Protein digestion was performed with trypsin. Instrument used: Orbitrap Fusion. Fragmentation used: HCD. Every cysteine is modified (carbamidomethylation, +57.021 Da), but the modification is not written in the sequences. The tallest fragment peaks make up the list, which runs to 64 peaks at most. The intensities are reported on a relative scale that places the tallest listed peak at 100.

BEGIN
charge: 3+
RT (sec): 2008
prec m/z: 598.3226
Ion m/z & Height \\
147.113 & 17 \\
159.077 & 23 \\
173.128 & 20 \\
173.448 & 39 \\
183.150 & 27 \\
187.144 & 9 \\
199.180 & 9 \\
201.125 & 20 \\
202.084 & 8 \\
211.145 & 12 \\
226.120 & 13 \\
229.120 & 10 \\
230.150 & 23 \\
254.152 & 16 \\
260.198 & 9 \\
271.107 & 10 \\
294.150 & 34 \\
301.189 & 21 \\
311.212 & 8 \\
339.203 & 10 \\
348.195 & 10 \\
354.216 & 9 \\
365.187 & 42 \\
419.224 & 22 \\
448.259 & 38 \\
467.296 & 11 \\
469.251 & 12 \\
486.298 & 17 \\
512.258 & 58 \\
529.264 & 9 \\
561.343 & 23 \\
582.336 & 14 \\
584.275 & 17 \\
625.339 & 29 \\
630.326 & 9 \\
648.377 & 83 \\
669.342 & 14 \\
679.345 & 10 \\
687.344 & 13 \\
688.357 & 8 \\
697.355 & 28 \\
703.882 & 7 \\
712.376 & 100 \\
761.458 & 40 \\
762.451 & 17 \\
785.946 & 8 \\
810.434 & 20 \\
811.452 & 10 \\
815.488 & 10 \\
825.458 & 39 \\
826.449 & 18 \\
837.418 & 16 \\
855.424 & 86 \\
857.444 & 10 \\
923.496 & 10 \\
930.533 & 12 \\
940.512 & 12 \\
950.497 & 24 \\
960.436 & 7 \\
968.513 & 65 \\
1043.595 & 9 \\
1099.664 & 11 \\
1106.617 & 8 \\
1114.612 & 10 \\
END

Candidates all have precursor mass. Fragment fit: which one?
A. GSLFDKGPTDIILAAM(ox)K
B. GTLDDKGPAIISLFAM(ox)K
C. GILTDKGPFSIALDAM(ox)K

B, namely GTLDDKGPAIISLFAM(ox)K. Matching b and y ions: 3 for A, 14 for B and 3 for C.

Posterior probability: 99%
Matched peaks:
y1	147.113
b2	159.077
internal IS-CO	173.128
internal IS	201.125
internal GPA	226.120
internal LD	229.120
y2-CH4SO	230.150
b3-H2O	254.152
y2	294.150
y3-CH4SO	301.189
internal GPAI	339.203
internal SLF	348.195
internal KGPA	354.216
y3	365.187
y4-CH4SO	448.259
y4	512.258
y5-CH4SO	561.343
y11^2+	582.336
y5	625.339
y6-CH4SO	648.377
b7	687.344
y13^2+	703.882
y6	712.376
y7-CH4SO	761.458
y7	825.458
b9-H2O	837.418
b9	855.424
a10	940.512
b10-H2O	950.497
b10	968.513
y11-CH4SO	1099.664
y10	1106.617